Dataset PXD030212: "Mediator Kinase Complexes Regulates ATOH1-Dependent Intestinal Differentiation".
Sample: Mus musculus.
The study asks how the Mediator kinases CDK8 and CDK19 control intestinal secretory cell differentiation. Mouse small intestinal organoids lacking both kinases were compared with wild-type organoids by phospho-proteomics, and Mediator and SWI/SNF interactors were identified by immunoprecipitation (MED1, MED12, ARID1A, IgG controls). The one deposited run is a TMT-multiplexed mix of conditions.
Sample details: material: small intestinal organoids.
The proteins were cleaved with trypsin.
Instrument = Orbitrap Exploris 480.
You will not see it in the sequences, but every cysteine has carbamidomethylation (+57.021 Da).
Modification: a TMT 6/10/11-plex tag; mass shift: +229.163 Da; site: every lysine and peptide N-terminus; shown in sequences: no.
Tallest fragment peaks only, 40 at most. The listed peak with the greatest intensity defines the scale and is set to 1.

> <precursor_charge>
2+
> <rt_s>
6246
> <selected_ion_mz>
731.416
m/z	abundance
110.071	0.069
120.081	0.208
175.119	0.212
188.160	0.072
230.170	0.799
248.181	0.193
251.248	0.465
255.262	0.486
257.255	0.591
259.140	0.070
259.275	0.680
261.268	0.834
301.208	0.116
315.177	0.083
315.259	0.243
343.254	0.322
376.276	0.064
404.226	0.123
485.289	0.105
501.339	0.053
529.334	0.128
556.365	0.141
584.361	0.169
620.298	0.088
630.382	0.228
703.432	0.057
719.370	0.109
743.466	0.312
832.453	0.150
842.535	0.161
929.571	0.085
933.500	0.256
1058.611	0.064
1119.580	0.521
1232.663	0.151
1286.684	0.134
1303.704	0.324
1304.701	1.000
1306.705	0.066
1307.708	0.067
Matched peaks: 175.119 [y1+ +R] | 404.226 [y3+ +QT] | 620.298 [y5+ +SE] | 719.370 [y6+ +V] | 832.453 [y7+ +L] | 933.500 [y8+ +T] | 1119.580 [y9+ +W] | 343.254 [b1+ +L] | 529.334 [b2+ +W] | 630.382 [b3+ +T] | 743.466 [b4+ +L] | 842.535 [b5+ +V] | 929.571 [b6+ +S] | 1058.611 [b7+ +E] | 259.140 [y2-NH3+] | 315.259 [a1+] | 501.339 [a2+] | 230.170 [intact tag]
Candidate: LWTLVSEQTR, almost certain, 99%
Mods: only the fixed ones
Chemical formula: C63[13C]4H109N16[15N]O19
Monoisotopic mass: 1460.8190 Da
Cleavages seen: 8 of 9